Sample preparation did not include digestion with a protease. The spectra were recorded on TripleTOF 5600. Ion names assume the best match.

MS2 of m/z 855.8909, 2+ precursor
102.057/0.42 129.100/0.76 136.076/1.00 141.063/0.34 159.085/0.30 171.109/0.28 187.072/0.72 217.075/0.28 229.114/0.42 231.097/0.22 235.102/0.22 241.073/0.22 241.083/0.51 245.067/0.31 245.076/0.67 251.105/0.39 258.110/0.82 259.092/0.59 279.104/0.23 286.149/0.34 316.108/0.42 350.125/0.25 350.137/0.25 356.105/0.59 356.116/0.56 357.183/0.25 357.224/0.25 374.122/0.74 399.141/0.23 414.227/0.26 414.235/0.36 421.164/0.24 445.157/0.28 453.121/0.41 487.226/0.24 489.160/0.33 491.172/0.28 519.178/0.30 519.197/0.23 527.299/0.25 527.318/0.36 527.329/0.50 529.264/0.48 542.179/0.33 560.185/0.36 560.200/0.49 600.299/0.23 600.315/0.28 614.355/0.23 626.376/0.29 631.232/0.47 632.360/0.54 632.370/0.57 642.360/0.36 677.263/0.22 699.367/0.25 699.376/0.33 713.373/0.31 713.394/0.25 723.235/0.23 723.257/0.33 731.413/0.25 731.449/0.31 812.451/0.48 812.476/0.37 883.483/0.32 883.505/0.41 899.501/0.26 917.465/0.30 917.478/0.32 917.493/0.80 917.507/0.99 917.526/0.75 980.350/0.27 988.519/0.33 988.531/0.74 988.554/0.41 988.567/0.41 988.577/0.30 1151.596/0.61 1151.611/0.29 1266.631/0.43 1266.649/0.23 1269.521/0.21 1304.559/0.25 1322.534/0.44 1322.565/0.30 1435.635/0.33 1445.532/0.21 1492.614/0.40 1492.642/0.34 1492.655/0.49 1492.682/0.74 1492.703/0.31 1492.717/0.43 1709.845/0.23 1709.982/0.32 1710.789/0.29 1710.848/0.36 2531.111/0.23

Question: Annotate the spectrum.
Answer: 632.36 [y6], 917.49 [y9 +GEV], 988.53 [y10 +A], 1151.60 [y11 +Y], 1266.63 [y12 +D], 187.07 [b2 +AD], 445.16 [b4 +EE], 560.19 [b5 +D], 723.26 [b6 +Y], 980.35 [b9 +AGE], 1322.53 [b12 +VKD], 1435.64 [b13 +L], 1492.64 [b14 +G], 614.36 [y6-H2O], 542.18 [b5-H2O], 258.11 [AGE internal], 350.14 [DYA internal], 374.12 [DEE internal], 414.24 [GEVK internal], 136.08 [imm Y]

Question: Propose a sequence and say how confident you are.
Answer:
  ADEEDYAGEVKDLGLS [0.99]

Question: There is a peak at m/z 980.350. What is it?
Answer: The signal at m/z 980.350 is annotated b9: the first 9 residues (ADEEDYAGE), charge 1+.

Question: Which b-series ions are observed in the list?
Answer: b2, b4, b5, b6, b9, b12, b13 and b14.

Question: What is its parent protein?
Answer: Protein disulfide-isomerase A4 (PDIA4, P13667), residues 453 to 468.

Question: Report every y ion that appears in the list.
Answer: y6, y9, y10, y11 and y12.